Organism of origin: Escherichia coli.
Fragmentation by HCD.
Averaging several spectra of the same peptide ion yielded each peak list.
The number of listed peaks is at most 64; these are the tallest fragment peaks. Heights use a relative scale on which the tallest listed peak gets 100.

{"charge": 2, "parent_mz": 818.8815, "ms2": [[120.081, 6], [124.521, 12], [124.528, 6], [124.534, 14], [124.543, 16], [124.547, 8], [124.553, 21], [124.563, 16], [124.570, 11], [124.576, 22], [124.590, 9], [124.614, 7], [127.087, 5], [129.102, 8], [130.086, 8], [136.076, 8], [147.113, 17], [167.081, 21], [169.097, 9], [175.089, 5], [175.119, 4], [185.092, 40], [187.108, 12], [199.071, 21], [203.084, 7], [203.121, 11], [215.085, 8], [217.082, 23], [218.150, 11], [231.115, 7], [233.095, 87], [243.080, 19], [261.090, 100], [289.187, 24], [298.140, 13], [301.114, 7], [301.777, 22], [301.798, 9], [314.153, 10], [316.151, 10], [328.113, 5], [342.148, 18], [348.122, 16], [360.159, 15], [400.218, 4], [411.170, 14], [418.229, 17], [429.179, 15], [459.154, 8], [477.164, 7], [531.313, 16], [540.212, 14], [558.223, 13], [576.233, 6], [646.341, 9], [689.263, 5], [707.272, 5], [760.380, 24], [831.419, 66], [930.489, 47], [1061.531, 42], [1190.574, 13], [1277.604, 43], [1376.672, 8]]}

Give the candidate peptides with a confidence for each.
EMVSEMVANDLEAAK, probability 99%

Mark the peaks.
m/z 261.090: b2
m/z 233.095: a2
m/z 831.419: y8
m/z 930.489: y9
m/z 1277.604: y12
m/z 1061.531: y10
m/z 760.380: y7
m/z 289.187: y3
m/z 217.082: SE internal
m/z 199.071: SE-H2O internal
m/z 243.080: b2-H2O
m/z 342.148: b3-H2O
m/z 418.229: y4
m/z 147.113: y1
m/z 531.313: y5
m/z 348.122: SEM internal
m/z 360.159: b3
m/z 429.179: b4-H2O
m/z 558.223: b5-H2O
m/z 298.140: VSE-H2O internal
m/z 1190.574: y11
m/z 187.108: VS internal
m/z 218.150: y2
m/z 203.121: MV-CO internal
m/z 316.151: VSE internal
m/z 169.097: VS-H2O internal
m/z 646.341: y6
m/z 1376.672: y13
m/z 129.102: y1-H2O
m/z 130.086: y1-NH3
m/z 231.115: MV internal
m/z 301.114: AND internal
m/z 576.233: b5
m/z 707.272: b6
m/z 689.263: b6-H2O
m/z 400.218: y4-H2O

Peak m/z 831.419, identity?
The annotation at m/z 831.419 is y8, which stands for the last 8 residues (ANDLEAAK), charge 1+.

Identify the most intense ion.
The peak at m/z 261.090 belongs to b2, i.e. the first 2 residues (EM), charge 1+.